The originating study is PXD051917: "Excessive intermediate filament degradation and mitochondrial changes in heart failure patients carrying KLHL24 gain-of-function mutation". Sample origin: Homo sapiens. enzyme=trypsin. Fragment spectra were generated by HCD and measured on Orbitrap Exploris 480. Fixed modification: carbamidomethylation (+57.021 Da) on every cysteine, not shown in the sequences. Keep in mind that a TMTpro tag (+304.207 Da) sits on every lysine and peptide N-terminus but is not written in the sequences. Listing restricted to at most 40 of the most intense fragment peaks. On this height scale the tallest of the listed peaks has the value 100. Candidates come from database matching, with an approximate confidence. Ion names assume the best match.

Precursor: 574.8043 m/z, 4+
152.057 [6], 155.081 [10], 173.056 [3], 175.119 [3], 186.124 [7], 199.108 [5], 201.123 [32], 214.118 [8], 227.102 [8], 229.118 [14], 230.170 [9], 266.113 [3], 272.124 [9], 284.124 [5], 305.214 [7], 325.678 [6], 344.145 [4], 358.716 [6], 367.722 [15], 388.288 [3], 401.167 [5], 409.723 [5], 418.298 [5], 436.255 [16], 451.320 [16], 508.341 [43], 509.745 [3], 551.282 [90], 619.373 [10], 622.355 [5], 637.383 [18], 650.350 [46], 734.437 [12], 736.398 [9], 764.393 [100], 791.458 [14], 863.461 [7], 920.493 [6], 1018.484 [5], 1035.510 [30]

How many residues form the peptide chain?
The peptide has 16 residues.

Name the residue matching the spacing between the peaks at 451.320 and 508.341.
With a residue mass of 57.021, glycine (G) matches the gap of 57.021.

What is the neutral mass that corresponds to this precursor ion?
(m/z − 1.00728) × 4 = 2295.188 Da.

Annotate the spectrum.
451.320  y1 +K
508.341  y2 +G
637.383  y3 +E
734.437  y4 +P
367.722  y4²⁺
791.458  y5 +G
436.255  b1 +M
551.282  b2 +D
650.350  b3 +V
764.393  b4 +N
863.461  b5 +V
1035.510  b7 +GD
619.373  y3-H2O
358.716  y4-H2O²⁺
1018.484  b7-NH3
622.355  a3
736.398  a4
155.081  int GP
173.056  int GD
186.124  int VN-CO
199.108  int PE-CO
201.123  int DI-CO
214.118  int VN
227.102  int PE
229.118  int DI
266.113  int EGP-H2O
272.124  int VGD
284.124  int EGP
344.145  int DID
401.167  int GDID
305.214  whole tag

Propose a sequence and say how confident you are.
MDVNVGDIDIEGPEGK, probability 99%